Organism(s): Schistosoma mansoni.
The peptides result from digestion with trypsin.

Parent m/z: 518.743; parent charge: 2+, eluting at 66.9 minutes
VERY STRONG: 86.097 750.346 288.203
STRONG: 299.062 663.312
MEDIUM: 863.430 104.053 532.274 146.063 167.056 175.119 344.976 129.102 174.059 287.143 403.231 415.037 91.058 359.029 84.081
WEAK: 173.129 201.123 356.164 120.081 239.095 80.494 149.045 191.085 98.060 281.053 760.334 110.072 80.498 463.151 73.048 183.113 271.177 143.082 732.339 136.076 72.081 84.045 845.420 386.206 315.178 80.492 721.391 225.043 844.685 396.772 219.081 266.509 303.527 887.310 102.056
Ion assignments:
m/z 175.119: y1
m/z 288.203: y2
m/z 403.231: y3
m/z 532.274: y4
m/z 663.312: y5
m/z 750.346: y6
m/z 863.430: y7
m/z 174.059: b1
m/z 287.143: b2
m/z 271.177: y2-NH3
m/z 386.206: y3-NH3
m/z 732.339: y6-H2O
m/z 845.420: y7-H2O
m/z 356.164: b3-H2O
m/z 146.063: a1
m/z 173.129: internal LS-CO
m/z 183.113: internal LS-H2O
m/z 191.085: internal SM-CO
m/z 201.123: internal LS
m/z 219.081: internal SM
m/z 463.151: internal SMED
m/z 84.045: imm E-H2O
m/z 86.097: imm L/I
m/z 102.056: imm E
m/z 104.053: imm M
Leading candidate: [+42.0106]-MLSMEDIR (99%)
Modified residues: acetylation on the N-terminus
Matched intensity: 72%
Taxon: Schistosoma mansoni
Precursor neutral mass: 1035.471 Da
Order taken from the database: none